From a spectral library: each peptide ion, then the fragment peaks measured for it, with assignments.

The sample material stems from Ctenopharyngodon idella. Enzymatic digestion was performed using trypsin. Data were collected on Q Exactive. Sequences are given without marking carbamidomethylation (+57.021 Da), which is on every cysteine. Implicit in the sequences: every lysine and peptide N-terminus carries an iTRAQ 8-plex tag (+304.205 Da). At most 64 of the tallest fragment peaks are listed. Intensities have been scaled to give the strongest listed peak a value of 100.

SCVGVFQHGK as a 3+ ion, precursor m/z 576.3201
101.0712 ... 11 = immonium Q
104.0532 ... 3
110.0712 ... 100 = immonium H
127.0859 ... 14
129.1024 ... 5
136.0751 ... 8
139.0860 ... 14
141.0930 ... 9
143.1002 ... 27
145.0996 ... 9
145.1095 ... 21
147.1077 ... 14
149.1159 ... 12
156.0765 ... 4
157.0964 ... 8
161.1099 ... 13
163.0975 ... 4
163.1102 ... 6
165.1026 ... 4
165.1165 ... 6
166.1012 ... 10
170.1448 ... 4
175.1187 ... 11
201.1825 ... 51
203.1831 ... 13
205.1896 ... 21
219.1923 ... 35
221.1932 ... 14
223.1997 ... 16
261.0988 ... 4
305.2071 ... 20 = intact tag
323.2003 ... 10 = y3^2+
354.6823 ... 4
378.2203 ... 4
392.2386 ... 9 = b1
404.2763 ... 5
431.2355 ... 11
442.2655 ... 11
445.2362 ... 10
451.3139 ... 32 = y1
497.2860 ... 10
501.7716 ... 3
508.3336 ... 40 = y2
541.3289 ... 4
552.2749 ... 15 = b2
560.3167 ... 5
565.3542 ... 9
569.3159 ... 8
579.3589 ... 3
598.3668 ... 10
614.3757 ... 7
623.3416 ... 3 = a3
645.3953 ... 14 = y3
651.3351 ... 7 = b3
662.4083 ... 11
708.3606 ... 28 = b4
710.3503 ... 3
711.4593 ... 4
727.4506 ... 3
752.3943 ... 4
756.4222 ... 7 = y4-NH3
807.4253 ... 23 = b5
848.5238 ... 26
954.4860 ... 8 = b6
Confidence in the match: 0.99

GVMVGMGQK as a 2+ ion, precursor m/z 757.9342
104.0531 ... 9 = immonium M
107.7143 ... 4
139.0862 ... 8
141.1022 ... 8
143.1003 ... 42
145.0996 ... 5
145.1094 ... 33
147.1074 ... 17
161.1104 ... 19
175.1187 ... 17
201.1827 ... 100
203.1831 ... 15
205.1900 ... 19
219.1929 ... 53
221.1935 ... 5
225.0985 ... 5
305.2081 ... 21 = intact tag
348.3102 ... 5
362.2304 ... 73 = b1
418.2991 ... 5
433.3037 ... 31 = a2
451.3135 ... 24 = y1
461.2997 ... 73 = b2
564.3452 ... 8 = a3
592.3392 ... 55 = b3
636.3934 ... 16 = y3
663.4132 ... 7 = a4
691.4127 ... 30 = b4
748.4242 ... 20 = b5
824.4539 ... 28 = y5
879.4600 ... 8 = b6
1054.5544 ... 9 = y7
1082.5681 ... 5
1210.6504 ... 58
Confidence in the match: 0.99

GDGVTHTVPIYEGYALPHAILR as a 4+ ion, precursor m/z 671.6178
110.0713 ... 68 = immonium H
136.0753 ... 100 = immonium Y
141.0923 ... 4
143.1003 ... 11
145.0994 ... 4
145.1096 ... 5
147.1072 ... 6
159.0903 ... 4
166.0602 ... 5
166.1010 ... 13
175.1183 ... 20 = y1
183.1487 ... 29 = int. PI-CO
201.1813 ... 17
211.1439 ... 15 = int. PI
219.1917 ... 15
235.1197 ... 20 = int. PH
240.1340 ... 9
257.0934 ... 4
259.0927 ... 19
261.0987 ... 14
268.1296 ... 4
293.1125 ... 5 = int. YE
305.1938 ... 5 = y5^2+
315.1732 ... 10
323.2181 ... 10
350.1326 ... 6 = int. YEG
353.7198 ... 10 = y6^2+
357.1550 ... 11
374.2047 ... 4 = int. PIY
419.2409 ... 4 = int. ALPH
420.1566 ... 11
421.1666 ... 6 = int. EGYA
422.1586 ... 5
427.2256 ... 11 = b6-H2O^2+
436.2291 ... 11 = b6^2+
451.3129 ... 23
452.3101 ... 5
464.7409 ... 11
472.3230 ... 15 = y4
477.2552 ... 19 = b2
477.7486 ... 38 = b7-H2O^2+
486.7537 ... 25 = b7^2+
513.2834 ... 11
521.2266 ... 12
527.2828 ... 21 = b8-H2O^2+
534.2735 ... 10 = b3
536.2868 ... 6 = b8^2+
560.2662 ... 5 = int. PIYEG
609.3784 ... 10 = y5
633.3413 ... 12 = b4
636.3896 ... 15
641.3527 ... 12 = b10^2+
641.8528 ... 14 = b10^2+ M+1
706.4325 ... 56 = y6
734.3848 ... 12 = b5
815.9170 ... 6 = b13^2+
819.5206 ... 10 = y7
883.9495 ... 5
890.5549 ... 11 = y8
972.5013 ... 4 = b7
1053.5746 ... 4 = b8-H2O
1071.5685 ... 10 = b8
1110.6213 ... 14 = y10
1402.7566 ... 5 = y12
Confidence in the match: 0.99

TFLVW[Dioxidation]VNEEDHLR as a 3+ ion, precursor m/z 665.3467
102.0548 ... 3 = immonium E
110.0716 ... 33 = immonium H
136.0761 ... 3
141.1022 ... 5
143.1003 ... 4
146.0601 ... 36
147.1081 ... 9
148.0392 ... 4
163.0861 ... 8
174.0550 ... 100
175.1190 ... 40 = y1
185.1652 ... 5
191.0808 ... 10
201.1821 ... 10
202.0503 ... 25
219.1928 ... 10
221.1280 ... 5
244.0935 ... 5 = int. NE
251.1495 ... 4 = int. HL
271.1770 ... 4 = y2-NH3
273.1225 ... 4
288.2032 ... 16 = y2
305.2069 ... 5
318.1444 ... 11 = int. VW[Dioxidation]
325.1866 ... 5
327.8275 ... 4
333.7095 ... 5
362.2308 ... 5
388.2465 ... 39
406.2573 ... 41 = b1
408.2364 ... 4 = y3-NH3
420.2410 ... 4
425.2620 ... 69 = y3
431.2294 ... 4 = int. LVW[Dioxidation]
451.3125 ... 4
457.2144 ... 4
509.3043 ... 3
525.3312 ... 22 = a2
535.3162 ... 26 = b2-H2O
540.2938 ... 17 = y4
548.2987 ... 5
552.3229 ... 4
553.3261 ... 99 = b2
625.2211 ... 4
638.4144 ... 22 = a3
647.3668 ... 8
651.3207 ... 4 = y5-H2O
669.3323 ... 21 = y5
765.4763 ... 42 = b4
780.3642 ... 4 = y6-H2O
782.5032 ... 31
798.3734 ... 21 = y6
895.3896 ... 18 = y7-NH3
912.4167 ... 53 = y7
923.3817 ... 16
955.5399 ... 4
971.5409 ... 4
983.5434 ... 22 = b5
994.4654 ... 4 = y8-NH3
1011.4905 ... 24 = y8
1012.4803 ... 15
1212.5221 ... 14 = y9-NH3
1229.5422 ... 14 = y9
1328.6337 ... 8 = y10
Confidence in the match: 0.90